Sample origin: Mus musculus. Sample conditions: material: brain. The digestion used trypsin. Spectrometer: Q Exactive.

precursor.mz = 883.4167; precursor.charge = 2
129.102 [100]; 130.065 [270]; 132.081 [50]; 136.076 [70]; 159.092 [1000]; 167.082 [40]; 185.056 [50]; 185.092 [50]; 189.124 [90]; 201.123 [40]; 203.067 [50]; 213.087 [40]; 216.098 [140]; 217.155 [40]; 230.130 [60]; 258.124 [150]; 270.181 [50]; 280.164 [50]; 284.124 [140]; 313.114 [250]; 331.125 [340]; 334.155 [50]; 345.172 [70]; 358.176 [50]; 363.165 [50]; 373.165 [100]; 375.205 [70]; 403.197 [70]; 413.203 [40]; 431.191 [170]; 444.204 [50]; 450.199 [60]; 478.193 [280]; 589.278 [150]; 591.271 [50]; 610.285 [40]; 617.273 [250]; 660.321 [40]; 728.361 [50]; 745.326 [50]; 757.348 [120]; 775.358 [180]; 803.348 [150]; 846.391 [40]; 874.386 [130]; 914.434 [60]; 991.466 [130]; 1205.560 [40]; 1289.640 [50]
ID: DSQFPSIPDAFWWAV
Match confidence: very strong
Molecular formula: C86H112N18O23 | Calculated monoisotopic mass: 1764.8148 Da | Intensity explained: 76% | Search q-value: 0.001 | Protein: Potassium voltage-gated channel subfamily A member 2 (Kcna2, P63141) | Residues: 355-369 | Neutral mass: 1764.819 Da | Cleavage: one end was not made by the enzyme | Order taken from the database: D1-S2, P5-I7, P8-F11, A14-V15
Annotation:
129.102 [100] [n/a]; 130.065 [270] [n/a]; 132.081 [50] [n/a]; 136.076 [70] [n/a]; 159.092 [1000] [Imm-W]; 167.082 [40] [internal PS-H2O]; 185.056 [50] [b2-H2O+]; 185.092 [50] [internal PS]; 189.124 [90] [y2+]; 201.123 [40] [internal SI]; 203.067 [50] [b2+]; 213.087 [40] [internal PD]; 216.098 [140] [internal SQ]; 217.155 [40] [n/a]; 230.130 [60] [internal WA-CO]; 258.124 [150] [internal WA]; 270.181 [50] [n/a]; 280.164 [50] [n/a]; 284.124 [140] [internal PDA]; 313.114 [250] [b3-H2O+]; 331.125 [340] [b3+]; 334.155 [50] [internal FW]; 345.172 [70] [internal WW-CO]; 358.176 [50] [n/a]; 363.165 [50] [internal SQF]; 373.165 [100] [internal WW]; 375.205 [70] [y3+]; 403.197 [70] [n/a]; 413.203 [40] [internal SIPD]; 431.191 [170] [internal PDAF]; 444.204 [50] [internal WWA]; 450.199 [60] [a4+]; 478.193 [280] [b4+]; 589.278 [150] [n/a]; 591.271 [50] [internal AFWW]; 610.285 [40] [n/a]; 617.273 [250] [internal PDAFW]; 660.321 [40] [n/a]; 728.361 [50] [n/a]; 745.326 [50] [n/a]; 757.348 [120] [b7-H2O+]; 775.358 [180] [b7+]; 803.348 [150] [internal PDAFWW]; 846.391 [40] [n/a]; 874.386 [130] [n/a]; 914.434 [60] [n/a]; 991.466 [130] [y8+]; 1205.560 [40] [b11+]; 1289.640 [50] [n/a]